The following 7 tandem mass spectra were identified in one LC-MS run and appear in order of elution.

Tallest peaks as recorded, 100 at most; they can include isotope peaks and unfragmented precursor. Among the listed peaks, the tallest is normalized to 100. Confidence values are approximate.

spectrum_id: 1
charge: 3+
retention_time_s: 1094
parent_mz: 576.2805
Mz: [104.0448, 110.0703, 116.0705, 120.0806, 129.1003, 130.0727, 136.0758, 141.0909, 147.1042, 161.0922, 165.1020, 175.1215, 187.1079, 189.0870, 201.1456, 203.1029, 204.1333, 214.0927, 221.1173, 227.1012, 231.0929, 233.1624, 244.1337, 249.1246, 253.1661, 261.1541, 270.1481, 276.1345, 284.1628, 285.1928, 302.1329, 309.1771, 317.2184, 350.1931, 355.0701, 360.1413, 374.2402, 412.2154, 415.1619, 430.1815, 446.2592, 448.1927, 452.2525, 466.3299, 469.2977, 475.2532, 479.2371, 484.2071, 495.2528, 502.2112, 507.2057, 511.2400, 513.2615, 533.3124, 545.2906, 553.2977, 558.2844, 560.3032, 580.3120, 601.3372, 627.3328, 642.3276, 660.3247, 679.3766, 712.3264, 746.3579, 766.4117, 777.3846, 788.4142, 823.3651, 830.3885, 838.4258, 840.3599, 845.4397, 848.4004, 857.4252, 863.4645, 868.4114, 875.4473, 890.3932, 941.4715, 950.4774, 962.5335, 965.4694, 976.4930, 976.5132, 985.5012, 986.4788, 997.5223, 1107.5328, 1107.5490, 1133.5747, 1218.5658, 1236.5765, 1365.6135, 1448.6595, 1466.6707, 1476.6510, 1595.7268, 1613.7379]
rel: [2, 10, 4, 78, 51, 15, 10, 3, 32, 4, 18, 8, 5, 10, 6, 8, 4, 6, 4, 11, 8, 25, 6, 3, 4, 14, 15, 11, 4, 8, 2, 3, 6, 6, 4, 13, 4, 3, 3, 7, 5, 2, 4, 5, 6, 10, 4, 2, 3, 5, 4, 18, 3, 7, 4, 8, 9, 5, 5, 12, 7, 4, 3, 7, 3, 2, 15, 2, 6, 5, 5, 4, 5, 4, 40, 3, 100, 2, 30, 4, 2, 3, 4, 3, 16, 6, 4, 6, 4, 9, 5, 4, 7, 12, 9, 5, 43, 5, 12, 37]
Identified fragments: [(120.0806, "immonium F"), (233.1624, "a2"), (317.2184, "y3"), (360.1413, "internal TEE"), (446.2592, "y4"), (507.2057, "internal FTEE"), (830.3885, "y8-18"), (848.4004, "y8"), (976.4930, "y9"), (1107.5328, "y10"), (1218.5658, "y11-18"), (1236.5765, "y11"), (1365.6135, "y12"), (1448.6595, "y13-18"), (1466.6707, "y13"), (1595.7268, "y14-18"), (1613.7379, "y14")]
Leading candidate: IFTEEMKN(+0.98)GTEEGLK (prob. 95%)
PTMs: deamidation on N8 | Monoisotopic mass: 1725.8131 Da | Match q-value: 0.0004

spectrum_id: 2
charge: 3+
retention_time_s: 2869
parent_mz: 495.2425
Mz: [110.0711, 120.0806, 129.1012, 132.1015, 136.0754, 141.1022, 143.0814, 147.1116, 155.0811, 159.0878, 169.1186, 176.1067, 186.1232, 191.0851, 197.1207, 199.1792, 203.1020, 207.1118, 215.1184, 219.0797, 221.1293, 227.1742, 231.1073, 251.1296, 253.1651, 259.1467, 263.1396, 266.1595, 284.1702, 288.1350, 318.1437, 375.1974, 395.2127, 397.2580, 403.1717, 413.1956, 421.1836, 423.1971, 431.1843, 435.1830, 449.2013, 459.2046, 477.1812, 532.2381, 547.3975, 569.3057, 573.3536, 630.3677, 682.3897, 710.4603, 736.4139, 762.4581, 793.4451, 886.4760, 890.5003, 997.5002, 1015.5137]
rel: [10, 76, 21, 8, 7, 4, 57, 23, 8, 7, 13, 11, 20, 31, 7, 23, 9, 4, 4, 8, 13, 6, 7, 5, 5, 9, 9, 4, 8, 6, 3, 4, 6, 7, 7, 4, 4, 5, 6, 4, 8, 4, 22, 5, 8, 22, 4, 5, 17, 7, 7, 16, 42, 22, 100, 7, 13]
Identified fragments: [(110.0711, "immonium H"), (120.0806, "immonium F"), (129.1012, "y1-18"), (147.1116, "y1"), (191.0851, "a2"), (219.0797, "b2"), (266.1595, "y2-18"), (284.1702, "y2"), (397.2580, "y3"), (423.1971, "internal GDLH"), (569.3057, "y5"), (682.3897, "y6"), (886.4760, "y8"), (997.5002, "y9-18"), (1015.5137, "y9")]
Leading candidate: SMFTEGFLGDLHK with an M+2 precursor (prob. 99%)
PTMs: none | Monoisotopic mass: 1480.7021 Da | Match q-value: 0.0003

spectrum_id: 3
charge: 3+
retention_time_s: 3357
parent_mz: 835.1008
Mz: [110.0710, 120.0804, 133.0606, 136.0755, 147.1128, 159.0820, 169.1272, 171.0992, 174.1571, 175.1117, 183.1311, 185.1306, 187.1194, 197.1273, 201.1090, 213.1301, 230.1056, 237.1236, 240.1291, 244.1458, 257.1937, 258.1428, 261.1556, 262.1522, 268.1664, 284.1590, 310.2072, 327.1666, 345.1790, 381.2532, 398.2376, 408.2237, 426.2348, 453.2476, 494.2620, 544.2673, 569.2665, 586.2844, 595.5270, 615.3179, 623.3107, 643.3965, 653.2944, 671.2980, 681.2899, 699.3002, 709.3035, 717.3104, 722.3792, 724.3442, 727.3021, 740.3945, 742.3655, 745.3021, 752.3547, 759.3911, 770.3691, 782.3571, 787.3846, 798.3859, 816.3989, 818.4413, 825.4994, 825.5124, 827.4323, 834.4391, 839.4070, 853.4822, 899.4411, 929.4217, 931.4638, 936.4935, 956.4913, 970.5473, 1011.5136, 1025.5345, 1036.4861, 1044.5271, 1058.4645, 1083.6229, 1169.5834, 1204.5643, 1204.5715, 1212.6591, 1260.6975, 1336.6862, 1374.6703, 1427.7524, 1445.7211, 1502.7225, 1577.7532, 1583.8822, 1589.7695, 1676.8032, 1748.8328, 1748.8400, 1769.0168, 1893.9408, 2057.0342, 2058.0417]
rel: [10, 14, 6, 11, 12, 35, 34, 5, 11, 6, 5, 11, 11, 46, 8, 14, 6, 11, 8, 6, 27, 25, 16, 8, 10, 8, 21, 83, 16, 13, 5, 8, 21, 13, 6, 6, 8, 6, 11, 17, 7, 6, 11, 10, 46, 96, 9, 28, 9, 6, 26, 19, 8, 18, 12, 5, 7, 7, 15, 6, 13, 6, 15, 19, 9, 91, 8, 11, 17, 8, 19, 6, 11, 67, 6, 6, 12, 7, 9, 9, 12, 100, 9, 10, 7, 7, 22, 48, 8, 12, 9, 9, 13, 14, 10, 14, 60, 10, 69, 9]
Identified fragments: [(110.0710, "immonium H"), (120.0804, "immonium F"), (147.1128, "y1"), (258.1428, "b3"), (268.1664, "internal GIP"), (284.1590, "internal SVP"), (327.1666, "b4-18"), (345.1790, "b4"), (381.2532, "internal PVIA"), (426.2348, "b5-18"), (494.2620, "y4"), (623.3107, "y5"), (752.3547, "y6"), (1036.4861, "y8"), (1204.5643, "y10"), (1374.6703, "y12"), (1445.7211, "y13"), (1502.7225, "y14"), (1583.8822, "b18-18"), (1589.7695, "y15"), (1676.8032, "y16"), (2057.0342, "y20"), (2058.0417, "y20 isotope")]
Leading candidate: SAVSVPVIASSGAGIPAHFEEAFEK with an M+3 precursor (prob. 99%)
PTMs: none | Monoisotopic mass: 2499.2646 Da | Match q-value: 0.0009

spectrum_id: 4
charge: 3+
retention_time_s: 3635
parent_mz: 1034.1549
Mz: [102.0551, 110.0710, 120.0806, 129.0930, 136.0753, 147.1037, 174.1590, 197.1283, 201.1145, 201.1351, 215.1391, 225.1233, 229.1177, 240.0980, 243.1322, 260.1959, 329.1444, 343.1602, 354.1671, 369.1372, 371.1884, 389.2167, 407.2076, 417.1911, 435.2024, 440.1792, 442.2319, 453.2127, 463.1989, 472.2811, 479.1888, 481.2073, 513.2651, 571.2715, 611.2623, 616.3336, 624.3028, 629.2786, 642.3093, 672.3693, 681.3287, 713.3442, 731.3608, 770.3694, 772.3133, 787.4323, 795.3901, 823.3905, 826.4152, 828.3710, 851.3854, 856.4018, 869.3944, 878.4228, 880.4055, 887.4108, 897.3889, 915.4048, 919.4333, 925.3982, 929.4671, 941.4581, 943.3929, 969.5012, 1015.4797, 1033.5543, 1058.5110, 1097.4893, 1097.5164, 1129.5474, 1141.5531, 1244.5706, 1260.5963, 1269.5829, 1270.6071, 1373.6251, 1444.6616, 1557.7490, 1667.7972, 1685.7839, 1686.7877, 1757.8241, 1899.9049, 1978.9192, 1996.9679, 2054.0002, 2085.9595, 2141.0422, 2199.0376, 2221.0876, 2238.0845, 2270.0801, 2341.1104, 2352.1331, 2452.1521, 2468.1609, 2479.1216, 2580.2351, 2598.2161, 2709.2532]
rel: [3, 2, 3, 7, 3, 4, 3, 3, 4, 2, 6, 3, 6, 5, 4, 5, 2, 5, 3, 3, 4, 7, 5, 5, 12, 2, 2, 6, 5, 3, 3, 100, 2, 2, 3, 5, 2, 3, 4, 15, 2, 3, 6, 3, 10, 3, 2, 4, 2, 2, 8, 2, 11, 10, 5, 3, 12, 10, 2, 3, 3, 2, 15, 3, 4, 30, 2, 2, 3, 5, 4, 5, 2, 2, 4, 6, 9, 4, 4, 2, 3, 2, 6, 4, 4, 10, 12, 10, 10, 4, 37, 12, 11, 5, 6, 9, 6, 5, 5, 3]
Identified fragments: [(102.0551, "a1"), (215.1391, "a2"), (225.1233, "b2-18"), (243.1322, "b2"), (329.1444, "internal EQA"), (343.1602, "internal AAAE"), (354.1671, "b3-18"), (611.2623, "b5-18"), (629.2786, "b5"), (672.3693, "y6"), (770.3694, "y14-18^2+"), (828.3710, "b7"), (929.4671, "y8"), (941.4581, "y18-18^2+"), (1058.5110, "y9"), (1129.5474, "y10"), (1244.5706, "y11"), (1269.5829, "b12"), (1373.6251, "y12"), (1444.6616, "y13"), (1557.7490, "y14"), (1686.7877, "y15"), (1757.8241, "y16"), (1899.9049, "y18"), (2085.9595, "y20"), (2199.0376, "y21"), (2270.0801, "y22"), (2341.1104, "y23"), (2452.1521, "y24-17"), (2580.2351, "y25-18"), (2598.2161, "y25")]
Leading candidate: ELEQEQAAIADAAAELAEDAEEQPADNKK with an M+3 precursor (prob. 99%)
PTMs: none | Monoisotopic mass: 3096.4371 Da | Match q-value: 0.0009

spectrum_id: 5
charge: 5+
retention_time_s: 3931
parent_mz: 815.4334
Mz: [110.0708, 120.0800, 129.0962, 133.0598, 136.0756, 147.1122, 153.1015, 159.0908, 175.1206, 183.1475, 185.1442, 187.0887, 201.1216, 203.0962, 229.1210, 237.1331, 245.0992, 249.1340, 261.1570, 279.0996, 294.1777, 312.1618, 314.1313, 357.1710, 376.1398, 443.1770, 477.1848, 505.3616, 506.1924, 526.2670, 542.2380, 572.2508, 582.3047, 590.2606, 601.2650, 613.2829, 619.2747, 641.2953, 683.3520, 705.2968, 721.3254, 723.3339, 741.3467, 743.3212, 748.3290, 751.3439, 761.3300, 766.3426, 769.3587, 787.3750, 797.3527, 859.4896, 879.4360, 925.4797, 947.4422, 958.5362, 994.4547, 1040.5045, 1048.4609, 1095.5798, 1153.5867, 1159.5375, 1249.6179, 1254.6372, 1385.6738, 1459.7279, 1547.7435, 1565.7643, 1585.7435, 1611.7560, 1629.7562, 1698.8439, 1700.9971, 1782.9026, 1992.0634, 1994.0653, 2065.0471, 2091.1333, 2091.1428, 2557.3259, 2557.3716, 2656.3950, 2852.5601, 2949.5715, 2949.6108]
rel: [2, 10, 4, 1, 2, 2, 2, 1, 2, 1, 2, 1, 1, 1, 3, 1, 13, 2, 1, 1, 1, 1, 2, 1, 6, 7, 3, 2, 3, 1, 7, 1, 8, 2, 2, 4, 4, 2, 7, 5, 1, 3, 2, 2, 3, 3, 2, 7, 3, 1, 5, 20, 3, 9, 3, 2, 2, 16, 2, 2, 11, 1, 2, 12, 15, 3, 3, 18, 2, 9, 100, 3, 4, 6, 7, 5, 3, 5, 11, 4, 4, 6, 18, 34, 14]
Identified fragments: [(110.0708, "immonium H"), (120.0800, "immonium F"), (147.1122, "y1"), (506.1924, "b4"), (601.2650, "b5-18"), (619.2747, "b5"), (748.3290, "b6-18"), (766.3426, "b6"), (859.4896, "y8"), (879.4360, "b7"), (994.4547, "b8"), (1700.9971, "y16"), (2557.3716, "y23"), (2852.5601, "y26"), (2949.6108, "y27")]
Leading candidate: M(+15.99)TQELFLDQPPVVTELFNHDAPKPLVHVPLVSQTSK with an M+2 precursor (prob. 90%)
PTMs: oxidation on M1 | Monoisotopic mass: 4070.1187 Da | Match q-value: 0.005

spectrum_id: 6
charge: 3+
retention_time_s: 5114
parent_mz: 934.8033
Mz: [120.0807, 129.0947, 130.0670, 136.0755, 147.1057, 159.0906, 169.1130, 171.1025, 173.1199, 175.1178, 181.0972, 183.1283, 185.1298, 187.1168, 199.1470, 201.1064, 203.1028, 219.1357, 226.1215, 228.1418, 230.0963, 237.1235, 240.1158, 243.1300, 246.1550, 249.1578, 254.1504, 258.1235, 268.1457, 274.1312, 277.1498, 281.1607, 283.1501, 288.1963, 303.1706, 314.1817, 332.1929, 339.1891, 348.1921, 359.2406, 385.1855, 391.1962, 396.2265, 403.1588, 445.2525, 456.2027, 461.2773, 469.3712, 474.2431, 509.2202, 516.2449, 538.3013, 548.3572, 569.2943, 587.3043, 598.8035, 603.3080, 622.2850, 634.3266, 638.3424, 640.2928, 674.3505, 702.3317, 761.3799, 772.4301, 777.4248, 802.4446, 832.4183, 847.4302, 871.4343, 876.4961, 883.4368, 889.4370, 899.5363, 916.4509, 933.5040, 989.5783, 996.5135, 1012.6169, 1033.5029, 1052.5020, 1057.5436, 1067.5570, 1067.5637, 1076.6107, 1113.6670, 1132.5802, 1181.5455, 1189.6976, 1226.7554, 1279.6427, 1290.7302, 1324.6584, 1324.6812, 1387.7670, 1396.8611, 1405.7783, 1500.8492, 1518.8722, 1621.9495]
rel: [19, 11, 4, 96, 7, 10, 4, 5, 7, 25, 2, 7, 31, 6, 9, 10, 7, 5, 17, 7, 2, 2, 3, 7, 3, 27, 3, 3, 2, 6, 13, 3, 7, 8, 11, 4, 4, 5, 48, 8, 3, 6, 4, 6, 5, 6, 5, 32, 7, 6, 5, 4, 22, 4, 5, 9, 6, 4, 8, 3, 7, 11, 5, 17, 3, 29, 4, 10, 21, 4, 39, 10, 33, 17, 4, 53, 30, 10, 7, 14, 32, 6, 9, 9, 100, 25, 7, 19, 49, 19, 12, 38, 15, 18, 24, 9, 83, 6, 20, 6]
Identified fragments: [(136.0755, "immonium Y"), (175.1178, "y1"), (246.1550, "y2"), (359.2406, "y3"), (603.3080, "y5"), (674.3505, "y6"), (761.3799, "y7"), (832.4183, "y8"), (871.4343, "y9-18"), (883.4368, "b9"), (889.4370, "y9"), (996.5135, "b10"), (1052.5020, "y10"), (1067.5570, "b11"), (1181.5455, "y11"), (1324.6584, "b14")]
Leading candidate: IIGPNAGEMIAEAGLALEYGASAEDIAR (prob. 99%)
PTMs: none | Monoisotopic mass: 2801.3906 Da | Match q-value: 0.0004

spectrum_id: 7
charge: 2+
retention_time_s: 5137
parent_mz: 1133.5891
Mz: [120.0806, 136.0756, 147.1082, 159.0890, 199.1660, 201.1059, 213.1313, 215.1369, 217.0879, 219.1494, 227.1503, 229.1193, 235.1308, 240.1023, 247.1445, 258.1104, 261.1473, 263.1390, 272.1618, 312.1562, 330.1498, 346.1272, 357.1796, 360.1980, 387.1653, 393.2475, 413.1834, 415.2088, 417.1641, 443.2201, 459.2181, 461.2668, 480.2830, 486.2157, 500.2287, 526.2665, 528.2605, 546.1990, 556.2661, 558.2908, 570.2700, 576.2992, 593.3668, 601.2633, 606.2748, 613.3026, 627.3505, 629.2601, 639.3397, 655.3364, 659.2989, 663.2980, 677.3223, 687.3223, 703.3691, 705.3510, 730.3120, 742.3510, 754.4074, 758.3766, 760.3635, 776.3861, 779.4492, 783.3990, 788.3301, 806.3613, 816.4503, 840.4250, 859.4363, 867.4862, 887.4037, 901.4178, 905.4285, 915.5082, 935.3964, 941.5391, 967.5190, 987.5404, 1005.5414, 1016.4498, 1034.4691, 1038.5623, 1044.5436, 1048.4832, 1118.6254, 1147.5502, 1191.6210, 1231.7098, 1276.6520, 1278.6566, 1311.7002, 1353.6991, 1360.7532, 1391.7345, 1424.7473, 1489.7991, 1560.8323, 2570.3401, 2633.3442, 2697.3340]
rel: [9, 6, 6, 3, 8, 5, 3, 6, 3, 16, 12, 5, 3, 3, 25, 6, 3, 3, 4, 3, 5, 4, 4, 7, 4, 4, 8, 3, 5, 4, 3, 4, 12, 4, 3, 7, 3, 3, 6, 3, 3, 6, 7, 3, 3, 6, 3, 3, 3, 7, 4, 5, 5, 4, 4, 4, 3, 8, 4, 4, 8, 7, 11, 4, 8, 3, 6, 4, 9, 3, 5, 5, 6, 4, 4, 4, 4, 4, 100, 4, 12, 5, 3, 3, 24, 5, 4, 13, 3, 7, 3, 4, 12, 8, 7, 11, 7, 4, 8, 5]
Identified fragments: [(120.0806, "immonium F"), (159.0890, "immonium W"), (219.1494, "a2"), (247.1445, "b2"), (346.1272, "internal TDE"), (393.2475, "y3"), (413.1834, "internal PEW"), (417.1641, "internal TDEA"), (480.2830, "y4"), (526.2665, "internal IPEW"), (558.2908, "b5-18"), (576.2992, "b5"), (593.3668, "y5"), (613.3026, "internal PEWLS"), (705.3510, "b6"), (758.3766, "b7-18"), (760.3635, "internal PEWLSF"), (776.3861, "b7"), (779.4492, "y6"), (905.4285, "b8"), (987.5404, "y8-18"), (1005.5414, "y8"), (1016.4498, "b9-18"), (1034.4691, "b9"), (1118.6254, "y9"), (1147.5502, "b10"), (1231.7098, "y10"), (1360.7532, "y11"), (1489.7991, "y12"), (1560.8323, "y13")]
Leading candidate: VFITDEAEELIPEWLSFVK with an M+1 precursor (prob. 99%)
PTMs: none | Monoisotopic mass: 2264.1617 Da | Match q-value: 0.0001

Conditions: Cleaved with trypsin.